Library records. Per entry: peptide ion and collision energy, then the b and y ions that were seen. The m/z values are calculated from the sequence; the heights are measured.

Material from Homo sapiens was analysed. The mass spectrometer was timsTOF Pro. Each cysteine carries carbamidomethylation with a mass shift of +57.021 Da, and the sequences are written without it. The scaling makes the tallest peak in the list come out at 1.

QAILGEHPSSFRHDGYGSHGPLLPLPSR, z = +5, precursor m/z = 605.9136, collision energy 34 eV
359.204 = 0.63 [y3]
472.288 = 1.00 [y4]
569.341 = 0.45 [y5]
587.341 = 0.41 [y11^2]
682.425 = 0.32 [y6]
795.509 = 0.34 [y7]
949.583 = 0.27 [y9]

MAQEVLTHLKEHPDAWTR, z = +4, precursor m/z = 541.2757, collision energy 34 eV
203.085 = 0.05 [b2]
276.167 = 0.34 [y2]
373.185 = 0.41 [y6^2]
441.714 = 1.00 [y7^2]
506.236 = 0.84 [y8^2]
533.283 = 0.55 [y4]
648.310 = 0.52 [y5]
695.355 = 0.34 [y11^2]
745.363 = 0.39 [y6]
745.879 = 0.36 [y12^2]
802.421 = 0.44 [y13^2]
882.422 = 0.47 [y7]
1011.464 = 0.23 [y8]
1139.559 = 0.35 [y9]
1252.643 = 0.11 [y10]

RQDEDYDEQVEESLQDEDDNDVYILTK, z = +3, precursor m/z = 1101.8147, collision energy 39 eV
361.245 = 0.26 [y3]
474.329 = 0.23 [y4]
637.392 = 0.38 [y5]
644.263 = 0.19 [b5]
704.287 = 0.52 [b11^2]
736.460 = 0.50 [y6]
768.808 = 0.80 [b12^2]
784.360 = 0.43 [y13^2]
807.327 = 0.38 [b6]
812.324 = 0.60 [b13^2]
851.487 = 0.16 [y7]
868.866 = 0.56 [b14^2]
932.895 = 0.32 [b15^2]
965.530 = 0.29 [y8]
990.409 = 0.43 [b16^2]
1013.460 = 0.40 [y17^2]
1080.557 = 0.33 [y9]
1169.957 = 1.00 [b19^2]
1179.455 = 0.44 [b9]
1195.584 = 0.29 [y10]
1226.978 = 0.67 [b20^2]
1324.627 = 0.29 [y11]
1567.712 = 0.39 [y13]

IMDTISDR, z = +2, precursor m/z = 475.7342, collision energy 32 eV
290.146 = 0.02 [y2]
490.262 = 0.39 [y4]
574.291 = 0.13 [b5]
591.310 = 0.16 [y5]
661.323 = 0.17 [b6]
706.337 = 1.00 [y6]

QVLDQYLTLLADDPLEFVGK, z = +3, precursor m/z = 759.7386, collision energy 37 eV
341.218 = 0.31 [b3]
395.229 = 0.53 [y7^2]
450.271 = 1.00 [y4]
579.314 = 0.22 [y5]
584.304 = 0.69 [b5]
747.367 = 0.39 [b6]
789.451 = 0.38 [y7]
860.451 = 0.17 [b7]
911.485 = 0.28 [y16^2]
961.499 = 0.60 [b8]
1019.504 = 0.26 [y9]
1074.583 = 0.28 [b9]
1090.542 = 0.73 [y10]

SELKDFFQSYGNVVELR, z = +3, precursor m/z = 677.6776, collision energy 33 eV
217.082 = 0.98 [b2]
288.203 = 0.86 [y2]
417.246 = 0.38 [y3]
516.314 = 0.75 [y4]
541.761 = 0.94 [b9^2]
573.288 = 0.38 [b5]
615.382 = 0.70 [y5]
720.356 = 0.81 [b6]
729.425 = 0.41 [y6]
758.359 = 0.76 [b13^2]
786.447 = 1.00 [y7]
867.425 = 0.39 [b7]
949.510 = 0.31 [y8]
1036.542 = 0.28 [y9]
1082.515 = 0.09 [b9]

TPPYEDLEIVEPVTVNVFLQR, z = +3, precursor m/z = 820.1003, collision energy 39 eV
199.108 = 0.05 [b2]
388.724 = 1.00 [y6^2]
416.262 = 0.24 [y3]
459.224 = 0.67 [b4]
563.330 = 0.17 [y4]
586.843 = 0.58 [y10^2]
588.266 = 0.71 [b5]
651.364 = 0.69 [y11^2]
662.398 = 0.15 [y5]
776.441 = 0.56 [y6]
816.377 = 0.81 [b7]
875.510 = 0.36 [y7]
945.420 = 0.64 [b8]
976.557 = 0.31 [y8]
1058.504 = 0.42 [b9]
1075.626 = 0.44 [y9]
1157.573 = 0.12 [b10]
1172.679 = 0.07 [y10]
1286.615 = 0.50 [b11]
1301.721 = 0.34 [y11]

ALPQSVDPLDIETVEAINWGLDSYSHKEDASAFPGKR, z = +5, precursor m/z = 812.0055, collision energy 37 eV
410.240 = 0.50 [b4]
457.288 = 0.48 [y4]
497.272 = 0.48 [b5]
596.340 = 0.31 [b6]
671.847 = 0.92 [y12^2]
675.394 = 0.36 [y6]
711.367 = 0.30 [b7]
715.363 = 1.00 [y13^2]
762.426 = 0.56 [y7]
808.420 = 0.74 [b8]
833.463 = 0.36 [y8]
897.924 = 0.46 [y16^2]
948.490 = 0.34 [y9]
954.466 = 0.76 [y17^2]
982.977 = 0.08 [y18^2]
1036.531 = 0.64 [b10]
1076.016 = 0.66 [y19^2]
1133.038 = 0.38 [y20^2]
1189.580 = 0.47 [y21^2]
1225.098 = 0.58 [y22^2]

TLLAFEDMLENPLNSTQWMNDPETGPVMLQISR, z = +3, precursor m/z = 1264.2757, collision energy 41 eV
262.151 = 0.69 [y2]
375.235 = 0.74 [y3]
399.260 = 0.67 [b4]
503.294 = 0.54 [y4]
616.378 = 0.78 [y5]
664.356 = 0.70 [y12^2]
721.869 = 0.87 [y13^2]
747.418 = 0.62 [y6]
790.398 = 0.40 [b7]
921.439 = 0.37 [b8]
937.450 = 0.44 [y16^2]
943.539 = 0.42 [y8]
1000.561 = 1.00 [y9]
1152.541 = 0.47 [y20^2]
1163.565 = 0.80 [b10]
1209.083 = 0.80 [y21^2]
1230.651 = 0.38 [y11]
1257.609 = 0.54 [y22^2]
1277.608 = 0.44 [b11]
1314.631 = 0.86 [y23^2]
1327.704 = 0.56 [y12]
1435.694 = 0.19 [y25^2]